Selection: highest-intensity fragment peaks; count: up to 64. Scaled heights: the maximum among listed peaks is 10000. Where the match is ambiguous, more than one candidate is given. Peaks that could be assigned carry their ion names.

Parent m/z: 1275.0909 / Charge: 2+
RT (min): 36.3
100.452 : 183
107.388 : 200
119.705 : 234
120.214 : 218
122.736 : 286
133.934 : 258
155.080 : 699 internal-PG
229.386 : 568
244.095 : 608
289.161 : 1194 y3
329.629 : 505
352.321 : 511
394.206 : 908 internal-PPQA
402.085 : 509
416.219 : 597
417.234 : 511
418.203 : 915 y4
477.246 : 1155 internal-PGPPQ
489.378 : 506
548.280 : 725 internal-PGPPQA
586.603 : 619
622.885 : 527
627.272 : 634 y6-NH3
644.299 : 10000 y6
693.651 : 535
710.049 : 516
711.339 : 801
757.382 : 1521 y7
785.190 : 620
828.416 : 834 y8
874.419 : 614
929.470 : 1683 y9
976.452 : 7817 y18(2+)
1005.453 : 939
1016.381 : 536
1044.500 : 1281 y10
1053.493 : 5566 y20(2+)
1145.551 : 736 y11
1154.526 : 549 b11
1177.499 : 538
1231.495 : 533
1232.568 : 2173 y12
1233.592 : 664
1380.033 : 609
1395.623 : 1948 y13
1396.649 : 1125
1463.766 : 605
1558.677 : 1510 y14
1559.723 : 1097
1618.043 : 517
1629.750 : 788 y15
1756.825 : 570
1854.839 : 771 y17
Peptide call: LSNEPGPPQAYYSTDTALPEEGGR
How sure: 99%
Formula: C110H165N29O41
Calculated monoisotopic mass: 2548.1718 Da
Precursor error: -1.8 ppm
Residues the ladder does not order: L1-E4, P5-G6, P8-Q9, P19-E20, G22-R24

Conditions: Recorded for this sample: run type: standard. The fragments were produced by HCD. The peptides are synthetic standards.